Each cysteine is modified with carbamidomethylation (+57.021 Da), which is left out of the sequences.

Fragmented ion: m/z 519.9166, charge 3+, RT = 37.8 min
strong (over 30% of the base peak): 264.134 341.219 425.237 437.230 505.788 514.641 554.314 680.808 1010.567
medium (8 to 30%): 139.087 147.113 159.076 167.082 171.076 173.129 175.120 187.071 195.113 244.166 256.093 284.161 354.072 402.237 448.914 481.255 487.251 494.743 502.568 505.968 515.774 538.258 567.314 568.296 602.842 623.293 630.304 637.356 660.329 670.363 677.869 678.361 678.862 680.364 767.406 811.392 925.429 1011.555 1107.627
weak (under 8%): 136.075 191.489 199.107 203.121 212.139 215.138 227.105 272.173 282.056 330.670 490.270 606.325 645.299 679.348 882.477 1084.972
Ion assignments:
147.11: y1
244.17: y2
341.22: y3
567.31: y5
284.16: y5(2+)
1010.57: y9
505.79: y9(2+)
1107.63: y10
554.31: y10(2+)
602.84: y11(2+)
187.07: b2
354.07: b3
637.36: y12-H3PO4(2+)
256.09: b3-H3PO4
159.08: a2
195.11: internal-PP
199.11: internal-PE-CO
227.11: internal-PE
Putative peptide: DAS[Phospho]PPPAFKPEPPK, probability 99%
Intensity explained: 43%
Protein: Tight junction protein 2 (Tjp2, Q9Z0U1)
Neutral mass: 1556.728 Da

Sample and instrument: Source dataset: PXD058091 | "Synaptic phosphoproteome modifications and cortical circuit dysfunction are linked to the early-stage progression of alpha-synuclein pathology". The sample is from Mus musculus. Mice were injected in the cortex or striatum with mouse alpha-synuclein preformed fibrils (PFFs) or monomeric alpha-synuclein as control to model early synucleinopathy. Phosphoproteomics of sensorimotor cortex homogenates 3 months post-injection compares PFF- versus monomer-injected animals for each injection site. Experimental condition: strain: C57; material: sensorimotor cortex homogenate; treatment: monomeric alpha-synuclein (control); time: 3 months post-injection; extract: phosphopeptide enrichment (PolyMAC). Proteins were cut into peptides with trypsin. Tandem mass spectra were obtained on Orbitrap Fusion Lumos by means of HCD fragmentation.